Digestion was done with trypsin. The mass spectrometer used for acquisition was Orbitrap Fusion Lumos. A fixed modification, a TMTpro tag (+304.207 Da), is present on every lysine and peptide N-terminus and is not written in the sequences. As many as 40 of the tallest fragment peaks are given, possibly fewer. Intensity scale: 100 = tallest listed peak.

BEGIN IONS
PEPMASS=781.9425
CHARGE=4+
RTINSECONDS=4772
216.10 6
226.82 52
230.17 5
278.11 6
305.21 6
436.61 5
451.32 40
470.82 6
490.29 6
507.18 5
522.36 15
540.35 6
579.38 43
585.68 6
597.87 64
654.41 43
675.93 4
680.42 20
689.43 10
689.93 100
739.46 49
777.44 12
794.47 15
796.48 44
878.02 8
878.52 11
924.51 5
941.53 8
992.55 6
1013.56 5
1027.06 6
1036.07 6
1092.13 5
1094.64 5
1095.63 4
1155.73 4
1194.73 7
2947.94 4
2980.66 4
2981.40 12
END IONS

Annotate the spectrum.
451.32: y1
522.36: y2
579.38: y3
680.42: y4
794.47: y5
941.53: y6
540.35: b5++
1194.73: b6
597.87: b6++
654.41: b7++
689.93: b8++
739.46: b9++
796.48: b10++
878.02: b11++
992.55: b13++
1036.07: b14++
924.51: y6-NH3
1027.06: b14-H2O++
777.44: p-H2O++++
216.10: internal NT
278.11: internal NY
507.18: internal NYND
305.21: tag ion
878.52: b11++ isotope

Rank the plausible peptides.
KISAADIAVNYNDSLFNTGAK
Match probability: 99%

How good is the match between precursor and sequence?
Compared with the calculated m/z (781.9419), the error amounts to +0.7 ppm.